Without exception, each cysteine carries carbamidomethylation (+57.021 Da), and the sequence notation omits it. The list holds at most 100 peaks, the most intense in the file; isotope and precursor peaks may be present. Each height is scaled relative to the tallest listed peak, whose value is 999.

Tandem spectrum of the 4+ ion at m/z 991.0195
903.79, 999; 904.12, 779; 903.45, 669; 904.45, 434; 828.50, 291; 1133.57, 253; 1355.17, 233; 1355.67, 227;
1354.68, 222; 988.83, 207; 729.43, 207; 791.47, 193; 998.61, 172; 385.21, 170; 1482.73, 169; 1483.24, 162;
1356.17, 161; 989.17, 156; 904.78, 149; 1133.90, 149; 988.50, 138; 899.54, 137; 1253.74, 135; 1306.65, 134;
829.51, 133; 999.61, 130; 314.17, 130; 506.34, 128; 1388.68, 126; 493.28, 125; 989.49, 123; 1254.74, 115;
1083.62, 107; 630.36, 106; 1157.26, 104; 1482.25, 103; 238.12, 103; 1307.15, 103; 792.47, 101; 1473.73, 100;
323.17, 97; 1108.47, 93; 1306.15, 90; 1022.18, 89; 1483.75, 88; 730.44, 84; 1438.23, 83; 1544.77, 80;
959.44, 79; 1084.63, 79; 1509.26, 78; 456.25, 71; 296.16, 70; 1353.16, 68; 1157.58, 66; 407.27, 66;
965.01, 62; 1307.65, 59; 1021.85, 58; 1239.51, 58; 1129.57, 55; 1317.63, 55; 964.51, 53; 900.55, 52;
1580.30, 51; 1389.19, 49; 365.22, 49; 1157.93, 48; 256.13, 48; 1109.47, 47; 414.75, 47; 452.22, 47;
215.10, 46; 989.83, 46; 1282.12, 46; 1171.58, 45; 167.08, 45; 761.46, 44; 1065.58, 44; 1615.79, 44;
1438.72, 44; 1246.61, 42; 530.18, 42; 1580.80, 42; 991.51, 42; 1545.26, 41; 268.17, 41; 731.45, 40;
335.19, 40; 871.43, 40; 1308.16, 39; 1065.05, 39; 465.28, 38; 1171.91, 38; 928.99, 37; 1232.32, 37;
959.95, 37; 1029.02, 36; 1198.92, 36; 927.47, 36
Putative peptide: GLPPGAPPLVVPSAPPQEEAEAEAAAGGPHFLDPVFLSTK - very likely
Elemental formula: C182H278N44O55
Monoisotopic mass: 3960.0309 Da
Organism: Homo sapiens
Residues the ladder does not order: G1-P3, G5-A6, P7-V10, P12-A14, P16-A20, E23-D33, P34-L37, S38-K40
Peaks accounted for:
335.19: y3
791.47: y7
928.99: y18(2+)
964.51: y19(2+)
1029.02: y20(2+)
1306.15: y25(2+)
1354.68: y26(2+)
903.45: y26(3+)
1482.25: y29(2+)
988.50: y29(3+)
268.17: b3
365.22: b4
493.28: b6
899.54: b10
998.61: b11
1253.74: b14
1473.73: y29-NH3(2+)
465.28: a6
238.12: internal PSA-H2O
256.13: internal PSA
323.17: internal PPQ
407.27: internal PPLV
452.22: internal PPQE
506.34: internal PPLVV
792.47: y7 M+1
900.55: b10 M+1
903.79: y26(3+) M+1
904.12: y26(3+) M+2
904.45: y26(3+) M+3
965.01: y19(2+) M+1
988.83: y29(3+) M+1
989.17: y29(3+) M+2
999.61: b11 M+1
1254.74: b14 M+1
1306.65: y25(2+) M+1
1307.15: y25(2+) M+2
1307.65: y25(2+) M+3
1355.17: y26(2+) M+1
1355.67: y26(2+) M+2
1356.17: y26(2+) M+3

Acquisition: The sample comes from Homo sapiens. Fragmentation type: HCD.